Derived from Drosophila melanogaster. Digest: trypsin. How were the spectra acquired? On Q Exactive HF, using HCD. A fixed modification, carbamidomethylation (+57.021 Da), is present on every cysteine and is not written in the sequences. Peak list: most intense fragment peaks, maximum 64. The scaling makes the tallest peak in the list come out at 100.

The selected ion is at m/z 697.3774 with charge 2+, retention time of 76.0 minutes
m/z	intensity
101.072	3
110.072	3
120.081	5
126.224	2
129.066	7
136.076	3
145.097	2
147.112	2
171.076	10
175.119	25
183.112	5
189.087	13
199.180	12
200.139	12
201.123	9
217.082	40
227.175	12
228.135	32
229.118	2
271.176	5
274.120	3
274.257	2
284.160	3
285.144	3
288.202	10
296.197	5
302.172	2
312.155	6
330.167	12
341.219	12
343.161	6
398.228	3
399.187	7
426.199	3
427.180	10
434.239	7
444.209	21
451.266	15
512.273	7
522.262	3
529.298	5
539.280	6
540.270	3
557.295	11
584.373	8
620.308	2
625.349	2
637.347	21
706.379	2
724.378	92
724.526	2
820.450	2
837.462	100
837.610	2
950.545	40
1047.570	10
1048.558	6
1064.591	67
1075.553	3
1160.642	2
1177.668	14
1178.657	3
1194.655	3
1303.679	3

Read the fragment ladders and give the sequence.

The precursor at m/z 697.3774 with charge 2+ has a neutral mass of 1392.740 Da.

Reading the y ions from the C-terminus, with water plus a proton (19.018) as the start:
y1 175.119: +156.101 = R
y2 288.202: +113.083 = L/I
y3 451.266: +163.064 = Y
y4 637.347: +186.081 = W
y5 724.378: +87.031 = S
y6 837.462: +113.084 = L/I
y7 950.545: +113.083 = L/I
y8 1064.591: +114.046 = N
y9 1177.668: +113.077 = L/I
Final y -> MH+: 216.08 = a gap consistent with D + T, or E + S

b ions, from the N-terminus, starting at a proton (1.007):
b2 217.082: +216.075 = a gap consistent with D + T, or E + S
b3 330.167: +113.085 = L/I
b4 444.209: +114.042 = N
b5 557.295: +113.086 = L/I

These steps get as far as <gap 216.075>LNLLSWYLR, leaving the gaps open. Each L may be isoleucine.

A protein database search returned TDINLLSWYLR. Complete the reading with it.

The gap of 216.075 is TD, calculated 216.075.
The whole peptide comes to 1392.740 Da, against 1392.740 measured.

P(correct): 99%
Matched peaks:
136.076	Y immonium
175.119	y1
183.112	internal LS-H2O
189.087	a2
199.180	internal LL-CO
200.139	internal IN-CO
201.123	internal LS
217.082	b2
227.175	internal LL
228.135	internal IN
229.118	internal DI
271.176	y2-NH3
274.120	internal SW
288.202	y2
302.172	a3
312.155	b3-H2O
330.167	b3
341.219	internal INL
343.161	internal DIN
426.199	b4-H2O
427.180	b4-NH3
434.239	y3-NH3
444.209	b4
451.266	y3
529.298	a5
539.280	b5-H2O
540.270	b5-NH3
557.295	b5
637.347	y4
724.378	y5
837.462	y6
950.545	y7
1047.570	y8-NH3
1064.591	y8
1160.642	y9-NH3
1177.668	y9